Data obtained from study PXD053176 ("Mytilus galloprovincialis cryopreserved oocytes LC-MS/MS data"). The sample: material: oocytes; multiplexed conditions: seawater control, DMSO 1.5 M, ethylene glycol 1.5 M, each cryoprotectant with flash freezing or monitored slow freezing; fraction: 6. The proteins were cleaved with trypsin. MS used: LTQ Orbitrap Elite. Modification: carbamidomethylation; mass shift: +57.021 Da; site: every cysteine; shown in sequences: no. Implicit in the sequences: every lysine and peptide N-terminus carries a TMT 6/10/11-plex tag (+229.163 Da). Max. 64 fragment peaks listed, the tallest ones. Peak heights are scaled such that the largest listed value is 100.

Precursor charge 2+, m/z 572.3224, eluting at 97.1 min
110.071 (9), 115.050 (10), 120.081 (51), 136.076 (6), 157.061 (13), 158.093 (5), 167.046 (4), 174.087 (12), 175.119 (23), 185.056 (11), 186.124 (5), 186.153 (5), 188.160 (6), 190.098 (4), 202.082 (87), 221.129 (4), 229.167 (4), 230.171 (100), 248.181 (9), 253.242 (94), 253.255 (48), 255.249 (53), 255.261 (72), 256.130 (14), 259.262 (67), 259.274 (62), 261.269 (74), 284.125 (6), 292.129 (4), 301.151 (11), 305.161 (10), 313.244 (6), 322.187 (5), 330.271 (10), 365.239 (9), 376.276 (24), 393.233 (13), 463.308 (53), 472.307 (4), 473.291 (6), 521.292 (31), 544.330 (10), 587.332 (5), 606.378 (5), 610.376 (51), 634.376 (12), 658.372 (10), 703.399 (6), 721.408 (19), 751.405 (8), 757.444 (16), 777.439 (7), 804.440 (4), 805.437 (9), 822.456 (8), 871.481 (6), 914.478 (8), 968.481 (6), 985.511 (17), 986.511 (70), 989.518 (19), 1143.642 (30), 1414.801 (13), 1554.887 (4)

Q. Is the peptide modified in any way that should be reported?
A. No modification to report.

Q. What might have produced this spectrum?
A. {"YQLSTFR": "99%"}

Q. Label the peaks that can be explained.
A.
imm. F: 120.081
imm. Y: 136.076
y1-NH3: 158.093
y1: 175.119
intact tag: 230.171
y2-NH3: 305.161
y2: 322.187
a1: 365.239
b1: 393.233
b2: 521.292
a3: 606.378
b3: 634.376
b4-H2O: 703.399
b4: 721.408
y6: 751.405
b5-H2O: 804.440
b5-NH3: 805.437
b5: 822.456
precursor: 1143.642